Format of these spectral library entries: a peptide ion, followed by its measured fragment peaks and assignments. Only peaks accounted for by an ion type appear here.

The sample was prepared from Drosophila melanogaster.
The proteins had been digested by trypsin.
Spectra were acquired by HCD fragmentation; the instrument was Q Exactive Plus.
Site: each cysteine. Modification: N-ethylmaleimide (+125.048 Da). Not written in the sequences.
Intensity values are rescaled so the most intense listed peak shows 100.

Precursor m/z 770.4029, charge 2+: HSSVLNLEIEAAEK
• 110.072 | 94 (H immonium)
• 129.102 | 34 (y1-H2O)
• 130.087 | 15 (y1-NH3)
• 147.113 | 33 (y1)
• 197.104 | 7 (a2)
• 225.098 | 82 (b2)
• 258.145 | 11 (y2-H2O)
• 276.155 | 10 (y2)
• 282.181 | 8 (int. SVL-H2O)
• 300.192 | 10 (int. SVL)
• 312.130 | 9 (b3)
• 347.193 | 13 (y3)
• 393.189 | 9 (b4-H2O)
• 411.199 | 16 (b4)
• 418.230 | 19 (y4)
• 524.285 | 12 (b5)
• 547.273 | 11 (y5)
• 561.792 | 9 (b10++)
• 660.358 | 12 (y6)
• 761.400 | 100 (p-H2O++)
• 789.400 | 11 (y7)
• 880.453 | 16 (b8)
• 902.484 | 9 (y8)
• 993.535 | 9 (b9)
• 1016.528 | 20 (y9)
• 1122.578 | 10 (b10)
• 1129.611 | 22 (y10)
• 1228.682 | 7 (y11)
• 1264.656 | 8 (b12)
• 1315.713 | 34 (y12)
• 1393.698 | 8 (b13)
• 1402.744 | 32 (y13)
Est. probability: 99%

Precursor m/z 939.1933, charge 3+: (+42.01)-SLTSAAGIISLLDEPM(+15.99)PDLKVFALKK
• 225.123 | 53 (b2-H2O)
• 243.134 | 28 (b2)
• 275.208 | 13 (y2)
• 316.187 | 10 (a3)
• 326.171 | 32 (b3-H2O)
• 344.182 | 48 (b3)
• 413.203 | 64 (b4-H2O)
• 484.241 | 100 (b5-H2O)
• 502.251 | 31 (b5)
• 573.288 | 31 (b6)
• 606.398 | 10 (y5)
• 630.310 | 55 (b7)
• 701.911 | 26 (y12++)
• 743.393 | 26 (b8)
• 757.427 | 11 (y13-H2O++)
• 823.945 | 18 (y14++)
• 880.488 | 24 (y15++)
• 937.029 | 17 (y16++)
• 946.644 | 12 (y8)
• 980.545 | 45 (y17++)
• 1005.088 | 18 (y18-CH4SO++)
• 1037.087 | 69 (y18++)
• 1090.139 | 27 (y20-CH4SO++)
• 1093.629 | 16 (y19++)
• 1122.140 | 91 (y20++)
• 1125.659 | 20 (y21-CH4SO++)
• 1157.659 | 65 (y21++)
• 1161.178 | 11 (y22-CH4SO++)
• 1193.177 | 32 (y22++)
• 1204.693 | 17 (y23-CH4SO++)
• 1236.694 | 50 (y23++)
• 1287.227 | 17 (y24++)
• 1338.814 | 14 (y12-CH4SO)
• 1402.814 | 49 (y12)
• 1531.856 | 12 (y13)
• 1646.886 | 16 (y14)
• 1759.968 | 11 (y15)
Est. probability: 99%

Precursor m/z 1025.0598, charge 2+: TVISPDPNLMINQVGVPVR
• 173.129 | 37 (a2)
• 175.119 | 36 (y1)
• 201.123 | 97 (b2)
• 213.087 | 18 (int. PD)
• 228.134 | 12 (int. NL)
• 300.119 | 12 (int. SPD)
• 314.208 | 22 (b3)
• 325.187 | 13 (int. PNL)
• 371.240 | 100 (y3)
• 383.229 | 13 (b4-H2O)
• 401.240 | 21 (b4)
• 527.331 | 43 (y5)
• 537.268 | 9 (int. PDPNL)
• 626.400 | 11 (y6)
• 718.906 | 47 (y13++)
• 754.458 | 10 (y7)
• 824.947 | 53 (y15++)
• 868.464 | 48 (y16++)
• 981.587 | 27 (y9)
• 1112.625 | 40 (y10)
• 1225.713 | 10 (y11)
• 1436.804 | 79 (y13)
• 1551.844 | 8 (y14)
• 1552.842 | 11 (y14 isotope)
• 1648.886 | 73 (y15)
• 1735.922 | 25 (y16)
Est. probability: 99%

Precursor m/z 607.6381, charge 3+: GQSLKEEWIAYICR
• 136.076 | 18 (Y immonium)
• 159.092 | 27 (W immonium)
• 169.061 | 7 (b2-NH3)
• 175.119 | 12 (y1)
• 186.087 | 12 (b2)
• 386.150 | 7 (y2-NH3)
• 403.176 | 11 (y2)
• 516.260 | 26 (y3)
• 679.323 | 52 (y4)
• 750.361 | 100 (y5)
• 772.384 | 14 (b7)
• 863.445 | 14 (y6)
• 958.463 | 35 (b8)
Est. probability: 99%